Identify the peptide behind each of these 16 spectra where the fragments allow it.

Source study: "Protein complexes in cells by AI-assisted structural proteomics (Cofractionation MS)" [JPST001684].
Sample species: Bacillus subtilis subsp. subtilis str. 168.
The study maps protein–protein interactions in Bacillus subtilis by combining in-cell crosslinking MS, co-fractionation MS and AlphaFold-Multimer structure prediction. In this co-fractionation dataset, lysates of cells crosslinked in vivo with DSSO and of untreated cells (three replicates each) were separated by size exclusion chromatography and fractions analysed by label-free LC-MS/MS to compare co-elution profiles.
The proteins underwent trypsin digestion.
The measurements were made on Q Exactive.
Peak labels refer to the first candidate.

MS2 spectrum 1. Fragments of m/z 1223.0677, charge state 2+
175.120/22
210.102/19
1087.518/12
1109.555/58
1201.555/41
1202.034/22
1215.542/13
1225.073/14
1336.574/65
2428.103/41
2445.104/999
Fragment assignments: 175.120 y1 +R, 1109.555 y8, 1336.574 b12
Ranked matches:
1. TFTNQSGEREADFINC[+71.0371]VTWR | 60%
Neutral mass: 2444.121 Da

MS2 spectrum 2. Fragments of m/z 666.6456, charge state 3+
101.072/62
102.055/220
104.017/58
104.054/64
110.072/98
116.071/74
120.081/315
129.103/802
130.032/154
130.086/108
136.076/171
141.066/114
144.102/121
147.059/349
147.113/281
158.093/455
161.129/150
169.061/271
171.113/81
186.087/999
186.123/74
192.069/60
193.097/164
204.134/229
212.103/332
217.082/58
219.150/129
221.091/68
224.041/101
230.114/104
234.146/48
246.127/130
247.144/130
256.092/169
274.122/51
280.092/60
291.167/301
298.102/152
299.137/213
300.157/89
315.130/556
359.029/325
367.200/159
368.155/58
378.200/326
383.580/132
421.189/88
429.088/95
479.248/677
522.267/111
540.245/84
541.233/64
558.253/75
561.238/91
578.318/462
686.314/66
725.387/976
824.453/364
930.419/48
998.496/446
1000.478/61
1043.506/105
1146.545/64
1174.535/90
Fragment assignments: 147.113 y1 +K, 204.134 y2 +G, 291.167 y3 +S, 378.200 y4 +S, 479.248 y5 +T, 578.318 y6 +V, 725.387 y7 +F, 824.453 y8 +V, 998.496 y9 +C[+71.0371], 186.087 b2 +NA, 315.130 b3 +E, 129.103 y1-18, 130.086 y1-17, 186.123 y2-18, 169.061 b2-17, 298.102 b3-17, 158.093 a2, 212.103 internal PN, 219.150 internal VF-28, 230.114 internal TQ, 246.127 internal C[+71.0371]V-28, 247.144 internal VF, 274.122 internal C[+71.0371]V, 299.137 internal PNS, 421.189 internal C[+71.0371]VF, 558.253 internal PNSSAT, 101.072 immonium Q, 102.055 immonium E, 120.081 immonium F
Ranked matches:
1. NAEPNSSATQC[+71.0371]VFVTSSGK | 90%
Neutral mass: 1996.915 Da

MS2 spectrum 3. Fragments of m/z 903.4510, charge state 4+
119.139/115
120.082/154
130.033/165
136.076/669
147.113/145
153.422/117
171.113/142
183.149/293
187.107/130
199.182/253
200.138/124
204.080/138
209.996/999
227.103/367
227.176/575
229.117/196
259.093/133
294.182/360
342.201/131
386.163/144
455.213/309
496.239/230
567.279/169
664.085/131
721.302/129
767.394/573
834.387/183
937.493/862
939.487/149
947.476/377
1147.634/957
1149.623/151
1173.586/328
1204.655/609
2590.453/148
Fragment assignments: 147.113 y1 +K, 294.182 y2 +F, 496.239 y4 +SD, 567.279 y5 +A, 767.394 y7 +SL, 937.493 y9 +GL, 1147.634 y11 +PI, 1204.655 y12 +G, 227.176 b2 +LL, 947.476 b8, 1173.586 b10 +PE, 199.182 a2, 171.113 internal GI, 227.103 internal EP, 229.117 internal ID, 259.093 internal EE, 342.201 internal LID, 455.213 internal EPEV, 120.082 immonium F, 136.076 immonium Y
Ranked matches:
1. LLIDSFEEPEVEGGILDVGC[+71.0371]GYGPIGLSLASDFK | 90%
Neutral mass: 3609.775 Da

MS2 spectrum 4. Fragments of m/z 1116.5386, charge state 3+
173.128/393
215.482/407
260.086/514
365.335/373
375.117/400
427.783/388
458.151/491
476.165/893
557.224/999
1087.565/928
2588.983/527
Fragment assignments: 1087.565 y10, 260.086 b3 +DSG, 375.117 b4 +D, 476.165 b5 +T, 458.151 b5-18, 557.224 b6-18
Ranked matches:
1. DSGDTVQVGEIIGTISEGAGESSAPAPTEKTESK | 60%
Neutral mass: 3346.594 Da

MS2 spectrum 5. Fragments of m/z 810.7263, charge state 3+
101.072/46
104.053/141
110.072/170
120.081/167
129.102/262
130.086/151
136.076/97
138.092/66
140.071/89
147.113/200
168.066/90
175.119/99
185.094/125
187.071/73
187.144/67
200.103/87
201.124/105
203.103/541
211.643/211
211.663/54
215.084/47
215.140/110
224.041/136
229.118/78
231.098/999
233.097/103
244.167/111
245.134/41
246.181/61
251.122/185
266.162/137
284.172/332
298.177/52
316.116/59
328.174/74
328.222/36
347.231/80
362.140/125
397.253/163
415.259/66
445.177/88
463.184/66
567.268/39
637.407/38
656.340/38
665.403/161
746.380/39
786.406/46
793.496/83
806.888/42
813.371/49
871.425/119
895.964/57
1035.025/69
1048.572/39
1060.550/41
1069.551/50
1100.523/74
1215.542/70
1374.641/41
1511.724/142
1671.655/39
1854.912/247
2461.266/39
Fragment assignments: 147.113 y1 +K, 246.181 y2 +V, 347.231 y3 +T, 1374.641 y12, 1511.724 y13 +H, 871.425 y15(2+) +MV, 1854.912 y16 +L, 1035.025 y18(2+) +TL, 1100.523 y19(2+) +M, 231.098 b2 +TE, 362.140 b3 +M, 463.184 b4 +T, 129.102 y1-18, 130.086 y1-17, 445.177 b4-18, 203.103 a2, 187.144 internal TL-28, 200.103 internal AQ, 201.124 internal TV, 215.084 internal MT-18, 215.140 internal TL, 233.097 internal MT, 245.134 internal LM, 328.222 internal TLL, 101.072 immonium Q, 104.053 immonium M, 110.072 immonium H
Ranked matches:
1. TEMTLLMVHAQDHLM(+15.99)NAMTVK | 75%
2. TEMTLLMVHAQDHLMNAM(+15.99)TVK | 20%
The peaks do not settle the modification site.
Neutral mass: 2429.157 Da

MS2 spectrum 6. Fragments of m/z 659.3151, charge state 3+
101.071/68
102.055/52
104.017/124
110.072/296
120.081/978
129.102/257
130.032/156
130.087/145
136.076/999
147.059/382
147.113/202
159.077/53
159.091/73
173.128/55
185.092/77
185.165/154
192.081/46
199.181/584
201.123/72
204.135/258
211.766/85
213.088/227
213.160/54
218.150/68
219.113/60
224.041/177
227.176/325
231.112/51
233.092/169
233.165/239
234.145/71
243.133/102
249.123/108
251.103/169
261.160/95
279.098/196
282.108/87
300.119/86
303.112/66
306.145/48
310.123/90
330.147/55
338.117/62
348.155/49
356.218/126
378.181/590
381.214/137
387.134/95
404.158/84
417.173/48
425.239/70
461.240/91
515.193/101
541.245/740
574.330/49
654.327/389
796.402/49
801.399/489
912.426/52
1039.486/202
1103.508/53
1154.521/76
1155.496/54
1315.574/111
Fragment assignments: 147.113 y1 +K, 204.135 y2 +G, 378.181 y3 +C[+71.0371], 541.245 y4 +Y, 654.327 y5 +I, 801.399 y6 +F, 1103.508 y8 +C[+71.0371]Q, 1315.574 y10 +PD, 227.176 b2 +LL, 356.218 b3 +E, 574.330 b5 +FA, 129.102 y1-18, 130.087 y1-17, 912.426 y7-17, 199.181 a2, 159.077 internal AS, 185.092 internal SP, 213.088 internal PD, 219.113 internal FA, 233.165 internal FI-28, 243.133 internal LE, 261.160 internal FI, 282.108 internal SPD-18, 300.119 internal SPD, 303.112 internal C[+71.0371]Q, 306.145 internal FAS, 310.123 internal YC[+71.0371]-28, 330.147 internal EFA-18, 338.117 internal YC[+71.0371], 348.155 internal EFA, 387.134 internal PDC[+71.0371], 461.240 internal LEFA, 515.193 internal PDC[+71.0371]Q, 101.071 immonium Q, 102.055 immonium E, 120.081 immonium F, 136.076 immonium Y
Ranked matches:
1. LLEFASPDC[+71.0371]QFIYC[+71.0371]GK | 90%
Neutral mass: 1974.923 Da

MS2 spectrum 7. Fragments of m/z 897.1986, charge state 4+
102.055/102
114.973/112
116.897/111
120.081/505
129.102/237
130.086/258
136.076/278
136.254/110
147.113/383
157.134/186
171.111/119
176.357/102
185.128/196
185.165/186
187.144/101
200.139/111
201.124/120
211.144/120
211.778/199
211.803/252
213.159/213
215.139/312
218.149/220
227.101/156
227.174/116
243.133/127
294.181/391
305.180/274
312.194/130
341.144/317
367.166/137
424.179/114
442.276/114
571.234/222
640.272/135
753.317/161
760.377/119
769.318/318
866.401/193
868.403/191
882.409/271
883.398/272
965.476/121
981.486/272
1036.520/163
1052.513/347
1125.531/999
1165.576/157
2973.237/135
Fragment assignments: 147.113 y1 +K, 218.149 y2 +A, 305.180 y3 +S, 640.272 y6 +M(+15.99)GM, 769.318 y7 +E, 882.409 y8 +L, 981.486 y9 +V, 1052.513 y10 +A, 1165.576 y11 +I, 868.403 y16(2+), 1125.531 b11, 129.102 y1-18, 130.086 y1-17, 200.139 y2-18, 201.124 y2-17, 157.134 internal LA-28, 171.111 internal IG, 185.128 internal LA, 185.165 internal VL-28, 187.144 internal LT-28, 211.144 internal LP, 213.159 internal VL, 215.139 internal LT, 227.101 internal PE, 243.133 internal EI, 341.144 internal PEN, 571.234 internal PENTE, 102.055 immonium E, 120.081 immonium F
Ranked matches:
1. TGGNFNNHIGLPLTVLAMPENTEIAVLEM(+15.99)GMSAK | 70%
2. TGGNFNNHIGLPLTVLAMPENTEIAVLEMGM(+15.99)SAK | 20%
The peaks do not settle the modification site.
Neutral mass: 3584.765 Da

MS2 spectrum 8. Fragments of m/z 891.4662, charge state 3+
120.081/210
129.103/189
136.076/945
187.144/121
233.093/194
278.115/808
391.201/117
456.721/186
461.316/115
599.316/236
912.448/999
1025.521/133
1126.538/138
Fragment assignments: 599.316 y5, 912.448 y8 +PTD, 456.721 y8(2+), 1025.521 y9 +L, 278.115 b2 +YN, 391.201 b3 +L, 129.103 y1-18, 120.081 immonium F, 136.076 immonium Y
Ranked matches:
1. YNLTTLVEREVDITLPTDFGTFK | 60%
Neutral mass: 2671.377 Da

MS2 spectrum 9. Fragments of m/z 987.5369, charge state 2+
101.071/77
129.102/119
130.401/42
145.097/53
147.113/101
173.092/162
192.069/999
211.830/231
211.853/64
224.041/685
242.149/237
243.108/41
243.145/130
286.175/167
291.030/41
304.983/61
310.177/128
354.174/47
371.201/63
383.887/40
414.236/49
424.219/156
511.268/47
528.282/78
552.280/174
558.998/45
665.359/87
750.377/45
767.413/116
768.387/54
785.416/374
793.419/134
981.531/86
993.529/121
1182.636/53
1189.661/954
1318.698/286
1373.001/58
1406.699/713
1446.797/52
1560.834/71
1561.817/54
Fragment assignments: 147.113 y1 +K, 310.177 y2 +Y, 424.219 y3 +N, 552.280 y4 +Q, 665.359 y5 +I, 793.419 y6 +Q, 993.529 y8 +TV, 1189.661 y10 +PV, 1318.698 y11 +E, 1446.797 y12 +K, 1560.834 y13 +N, 173.092 b2 +TA, 286.175 b3 +L, 414.236 b4 +Q, 528.282 b5 +N, 785.416 b7 +KE, 981.531 b9 +PV, 129.102 y1-18, 767.413 b7-18, 768.387 b7-17, 145.097 a2, 242.149 internal LQ, 243.108 internal QN, 243.145 internal NK, 371.201 internal QNK, 101.071 immonium Q
Ranked matches:
1. TALQNKEPVTVQIQNYK | 99%
Chemical formula: C87H144N24O28 | Neutral mass: 1973.059 Da

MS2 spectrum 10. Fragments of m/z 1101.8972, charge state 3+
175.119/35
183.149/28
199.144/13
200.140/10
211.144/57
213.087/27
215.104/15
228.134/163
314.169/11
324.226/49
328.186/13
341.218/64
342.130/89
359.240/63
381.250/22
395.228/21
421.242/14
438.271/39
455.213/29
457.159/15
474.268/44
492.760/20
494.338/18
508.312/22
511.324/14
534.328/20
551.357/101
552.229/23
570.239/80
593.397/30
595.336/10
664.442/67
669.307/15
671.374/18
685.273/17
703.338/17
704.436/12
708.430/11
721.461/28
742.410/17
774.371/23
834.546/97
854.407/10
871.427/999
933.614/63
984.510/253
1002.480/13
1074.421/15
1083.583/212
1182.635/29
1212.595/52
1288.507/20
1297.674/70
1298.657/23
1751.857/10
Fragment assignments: 175.119 y1 +R, 359.240 y3 +AI, 474.268 y4 +D, 703.338 y6 +ND, 774.371 y7 +A, 871.427 y8 +P, 984.510 y9 +I, 492.760 y9(2+), 1083.583 y10 +V, 1297.674 y12 +DV, 228.134 b2 +LN, 341.218 b3 +I, 438.271 b4 +P, 551.357 b5 +I, 664.442 b6 +I, 721.461 b7 +G, 834.546 b8 +I, 933.614 b9 +V, 854.407 y8-17, 421.242 b4-17, 534.328 b5-17, 704.436 b7-17, 200.140 a2, 183.149 internal IP-28, 199.144 internal VV, 211.144 internal IP, 213.087 internal DP, 215.104 internal VD, 314.169 internal DVV, 324.226 internal IPI, 328.186 internal IVD, 342.130 internal PDE, 381.250 internal PIIG, 455.213 internal PDEI, 457.159 internal DPDE, 494.338 internal PIIGI, 570.239 internal PDEID, 669.307 internal PDEIDV
Ranked matches:
1. LNIPIIGIVDTNC[+71.0371]DPDEIDVVIPANDDAIR | 90%
Neutral mass: 3302.670 Da

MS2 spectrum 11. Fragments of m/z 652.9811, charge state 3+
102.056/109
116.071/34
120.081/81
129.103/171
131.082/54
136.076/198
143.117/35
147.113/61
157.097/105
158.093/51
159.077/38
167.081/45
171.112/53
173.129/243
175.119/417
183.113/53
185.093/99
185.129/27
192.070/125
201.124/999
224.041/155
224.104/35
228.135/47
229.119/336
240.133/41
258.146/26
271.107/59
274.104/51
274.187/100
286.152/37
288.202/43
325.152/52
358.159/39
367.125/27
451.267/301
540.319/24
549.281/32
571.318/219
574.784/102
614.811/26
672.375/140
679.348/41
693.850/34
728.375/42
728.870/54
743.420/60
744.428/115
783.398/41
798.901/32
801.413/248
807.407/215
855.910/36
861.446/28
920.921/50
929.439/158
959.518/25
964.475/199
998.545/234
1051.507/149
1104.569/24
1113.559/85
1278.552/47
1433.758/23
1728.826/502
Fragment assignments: 175.119 y1 +R, 288.202 y2 +L, 451.267 y3 +Y, 998.545 y7, 1113.559 y8 +D, 614.811 y9(2+) +D, 728.375 y11(2+) +VQ, 807.407 y13(2+) +GT, 1728.826 y14 +D, 929.439 y15(2+) +E, 229.119 b2 +VE, 1278.552 b11, 158.093 y1-17, 798.901 y13-17(2+), 855.910 y14-18(2+), 920.921 y15-17(2+), 201.124 a2, 131.082 internal GT-28, 159.077 internal GT, 228.135 internal VQ, 240.133 internal GTV-18, 258.146 internal GTV, 274.104 internal DGT, 102.056 immonium E, 136.076 immonium Y, 728.870 y11(2+) M+1
Ranked matches:
1. VEDGTVQDDYRIDYLR | 99%
Chemical formula: C84H129N23O31 | Neutral mass: 1955.921 Da

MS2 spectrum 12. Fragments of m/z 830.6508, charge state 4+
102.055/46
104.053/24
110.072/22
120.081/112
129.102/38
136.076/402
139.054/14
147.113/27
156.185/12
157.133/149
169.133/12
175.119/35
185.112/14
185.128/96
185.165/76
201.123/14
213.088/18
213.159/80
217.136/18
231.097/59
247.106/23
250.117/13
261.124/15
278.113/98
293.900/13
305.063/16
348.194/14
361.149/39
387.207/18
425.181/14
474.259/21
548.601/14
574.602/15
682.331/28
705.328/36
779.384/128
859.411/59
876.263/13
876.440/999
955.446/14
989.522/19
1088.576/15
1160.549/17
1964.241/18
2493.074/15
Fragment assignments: 175.119 y1 +R, 682.331 y5, 779.384 y6 +P, 876.440 y7 +P, 989.522 y8 +I, 1088.576 y9 +V, 185.128 b2 +AL, 348.194 b3 +Y, 859.411 y7-17, 157.133 a2, 185.165 internal VI-28, 213.088 internal TE-18, 213.159 internal VI, 231.097 internal TE, 250.117 internal YN-28, 261.124 internal PY, 278.113 internal YN, 425.181 internal YNF, 102.055 immonium E, 104.053 immonium M, 110.072 immonium H, 120.081 immonium F, 136.076 immonium Y
Ranked matches:
1. ALYNFMLDLHVDEYNYTEVIPPYMVNR | 90%
Chemical formula: C153H223N35O44S2 | Neutral mass: 3318.574 Da

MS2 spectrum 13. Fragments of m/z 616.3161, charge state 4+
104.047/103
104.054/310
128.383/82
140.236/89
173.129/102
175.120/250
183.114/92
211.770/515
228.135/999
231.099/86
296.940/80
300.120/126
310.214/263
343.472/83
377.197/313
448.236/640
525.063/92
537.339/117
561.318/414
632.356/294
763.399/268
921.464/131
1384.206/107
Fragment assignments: 175.120 y1 +R, 377.197 y3 +MA, 448.236 y4 +A, 561.318 y5 +I, 632.356 y6 +A, 763.399 y7 +M, 921.464 y9 +SA, 228.135 b2 +LN, 537.339 b5 +IPV, 231.099 internal TE, 310.214 internal IPV, 104.054 immonium M
Ranked matches:
1. LNIPVISAGMDTVTESAMAIAMAR | 90%
Chemical formula: C104H180N28O34S3 | Neutral mass: 2461.235 Da

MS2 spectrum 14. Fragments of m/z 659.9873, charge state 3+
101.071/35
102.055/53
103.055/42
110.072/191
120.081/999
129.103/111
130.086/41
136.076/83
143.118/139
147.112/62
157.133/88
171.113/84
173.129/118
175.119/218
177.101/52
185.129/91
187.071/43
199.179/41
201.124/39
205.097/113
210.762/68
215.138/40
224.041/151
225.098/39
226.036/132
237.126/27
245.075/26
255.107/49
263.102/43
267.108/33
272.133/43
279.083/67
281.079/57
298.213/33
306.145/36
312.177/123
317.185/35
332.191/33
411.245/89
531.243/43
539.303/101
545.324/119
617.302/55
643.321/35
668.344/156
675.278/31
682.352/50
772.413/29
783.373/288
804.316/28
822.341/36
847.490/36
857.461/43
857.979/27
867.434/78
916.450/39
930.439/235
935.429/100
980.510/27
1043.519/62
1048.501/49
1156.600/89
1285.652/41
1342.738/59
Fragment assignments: 175.119 y1 +R, 312.177 y2 +H, 411.245 y3 +V, 539.303 y4 +Q, 668.344 y5 +E, 783.373 y6 +D, 930.439 y7 +F, 1043.519 y8 +L, 1156.600 y9 +L, 1285.652 y10 +E, 643.321 y10(2+), 205.097 b2 +FG, 306.145 b3 +T, 822.341 b7, 935.429 b8 +L, 1048.501 b9 +L, 675.278 b6-18, 804.316 b7-18, 177.101 a2, 225.098 internal SH, 245.075 internal DE, 263.102 internal FD, 267.108 internal HE, 101.071 immonium Q, 102.055 immonium E, 110.072 immonium H, 120.081 immonium F, 136.076 immonium Y
Ranked matches:
1. FGTYSHELLFDEQVHR | 99%
Chemical formula: C90H128N24O27 | Neutral mass: 1976.940 Da

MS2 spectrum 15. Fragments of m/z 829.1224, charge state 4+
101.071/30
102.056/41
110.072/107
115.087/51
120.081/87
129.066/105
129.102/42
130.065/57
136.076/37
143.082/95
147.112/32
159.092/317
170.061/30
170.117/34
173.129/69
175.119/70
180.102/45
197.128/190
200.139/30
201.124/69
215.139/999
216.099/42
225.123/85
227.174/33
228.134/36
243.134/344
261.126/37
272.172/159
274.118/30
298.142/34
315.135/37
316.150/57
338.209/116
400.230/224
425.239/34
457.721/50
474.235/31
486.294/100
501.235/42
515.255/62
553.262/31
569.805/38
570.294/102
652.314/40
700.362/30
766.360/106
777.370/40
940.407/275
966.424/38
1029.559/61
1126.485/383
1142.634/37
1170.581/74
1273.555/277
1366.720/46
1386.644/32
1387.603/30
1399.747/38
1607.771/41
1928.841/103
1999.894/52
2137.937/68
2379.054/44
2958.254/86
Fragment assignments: 175.119 y1 +R, 272.172 y2 +P, 400.230 y3 +Q, 515.255 y4 +D, 652.314 y5 +H, 766.360 y6 +N, 940.407 y7 +C[+71.0371], 1126.485 y8 +W, 1273.555 y9 +F, 1386.644 y10 +L, 1928.841 y16, 1999.894 y17 +A, 2958.254 y25, 243.134 b2 +EI, 225.123 b2-18, 338.209 b3-18, 425.239 b4-18, 102.056 a1, 215.139 a2, 129.066 internal AG, 173.129 internal LS-28, 201.124 internal LS, 227.174 internal IL, 298.142 internal LSD-18, 316.150 internal LSD, 101.071 immonium Q, 110.072 immonium H, 120.081 immonium F, 159.092 immonium W
Ranked matches:
1. EILSDWQTGM[+15.9949]HAGGGWNALFWC[+71.0371]NHDQPR | 90%
Neutral mass: 3312.460 Da

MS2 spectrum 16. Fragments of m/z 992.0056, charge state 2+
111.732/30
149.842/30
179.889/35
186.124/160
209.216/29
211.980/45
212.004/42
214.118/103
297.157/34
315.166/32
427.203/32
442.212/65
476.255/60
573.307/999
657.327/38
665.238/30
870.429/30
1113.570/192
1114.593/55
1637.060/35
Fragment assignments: 476.255 y4, 573.307 y5 +P, 1113.570 y11, 214.118 b2 +NV, 315.166 b3 +T, 870.429 b8, 297.157 b3-18, 186.124 a2, 427.203 internal PPTM, 442.212 internal PAMAA
Ranked matches:
1. NVTQGEQIPAMAAVPPTMK | 90%
Chemical formula: C85H143N23O27S2 | Neutral mass: 1981.997 Da